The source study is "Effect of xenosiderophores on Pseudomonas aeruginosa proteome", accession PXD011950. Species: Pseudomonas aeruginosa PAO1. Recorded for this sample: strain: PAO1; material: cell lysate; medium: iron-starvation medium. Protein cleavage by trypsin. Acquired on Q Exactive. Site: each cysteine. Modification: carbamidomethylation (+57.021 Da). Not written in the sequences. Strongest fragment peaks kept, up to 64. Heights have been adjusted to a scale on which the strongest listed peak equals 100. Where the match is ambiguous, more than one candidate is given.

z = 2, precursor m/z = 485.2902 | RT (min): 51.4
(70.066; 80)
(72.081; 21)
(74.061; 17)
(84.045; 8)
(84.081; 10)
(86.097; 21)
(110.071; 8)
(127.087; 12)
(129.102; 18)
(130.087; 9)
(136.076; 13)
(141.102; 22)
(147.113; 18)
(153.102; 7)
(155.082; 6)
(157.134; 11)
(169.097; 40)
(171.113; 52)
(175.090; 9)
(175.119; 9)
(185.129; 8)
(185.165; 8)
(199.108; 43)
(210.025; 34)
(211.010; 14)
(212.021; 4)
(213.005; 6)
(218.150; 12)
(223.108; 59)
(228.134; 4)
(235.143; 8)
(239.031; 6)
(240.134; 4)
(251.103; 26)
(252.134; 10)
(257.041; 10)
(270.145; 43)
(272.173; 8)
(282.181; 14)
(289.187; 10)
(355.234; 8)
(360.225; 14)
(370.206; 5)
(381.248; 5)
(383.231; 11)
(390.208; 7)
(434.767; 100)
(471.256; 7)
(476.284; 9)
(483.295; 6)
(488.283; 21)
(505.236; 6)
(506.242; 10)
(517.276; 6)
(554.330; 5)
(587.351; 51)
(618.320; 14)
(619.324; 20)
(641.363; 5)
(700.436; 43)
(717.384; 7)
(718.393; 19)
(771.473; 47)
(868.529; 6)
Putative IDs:
#1 TPALVQAAAK (confidence 0.99)
Calculated mass: 968.5655 Da
Mass error: +0.4 ppm
Explained intensity: 69%
Backbone bonds with an ion: 9 of 9
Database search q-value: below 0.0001
Protein: UDP-N-acetylmuramoylalanine--D-glutamate ligase (murD, Q9HVZ9)
Residues: 83-92
Organism: Pseudomonas aeruginosa
Measured neutral mass: 968.566 Da
Order not shown by the fragments: none
Peak assignments:
(70.066; 80) [immonium P]
(72.081; 21) [immonium V]
(74.061; 17) [a(1)]
(84.045; 8) [immonium Q-NH3]
(84.081; 10) [immonium K-NH3]
(86.097; 21) [immonium L/I]
(110.071; 8) [unknown]
(127.087; 12) [unknown]
(129.102; 18) [y(1)-H2O]
(130.087; 9) [y(1)-NH3]
(136.076; 13) [unknown]
(141.102; 22) [internal PA-CO]
(147.113; 18) [y(1)]
(153.102; 7) [unknown]
(155.082; 6) [unknown]
(157.134; 11) [internal AL-CO]
(169.097; 40) [internal PA]
(171.113; 52) [a(2)]
(175.090; 9) [unknown]
(175.119; 9) [unknown]
(185.129; 8) [internal AL]
(185.165; 8) [unknown]
(199.108; 43) [b(2)]
(210.025; 34) [unknown]
(211.010; 14) [unknown]
(212.021; 4) [unknown]
(213.005; 6) [unknown]
(218.150; 12) [y(2)]
(223.108; 59) [unknown]
(228.134; 4) [internal VQ]
(235.143; 8) [unknown]
(239.031; 6) [unknown]
(240.134; 4) [unknown]
(251.103; 26) [unknown]
(252.134; 10) [b(3)-H2O]
(257.041; 10) [unknown]
(270.145; 43) [b(3)]
(272.173; 8) [unknown]
(282.181; 14) [internal PAL]
(289.187; 10) [y(3)]
(355.234; 8) [a(4)]
(360.225; 14) [y(4)]
(370.206; 5) [internal VQAA]
(381.248; 5) [internal PALV]
(383.231; 11) [b(4)]
(390.208; 7) [unknown]
(434.767; 100) [y(9)++]
(471.256; 7) [y(5)-NH3]
(476.284; 9) [p-H2O++]
(483.295; 6) [unknown]
(488.283; 21) [y(5)]
(505.236; 6) [unknown]
(506.242; 10) [unknown]
(517.276; 6) [unknown]
(554.330; 5) [unknown]
(587.351; 51) [y(6)]
(618.320; 14) [unknown]
(619.324; 20) [unknown]
(641.363; 5) [unknown]
(700.436; 43) [y(7)]
(717.384; 7) [unknown]
(718.393; 19) [unknown]
(771.473; 47) [y(8)]
(868.529; 6) [y(9)]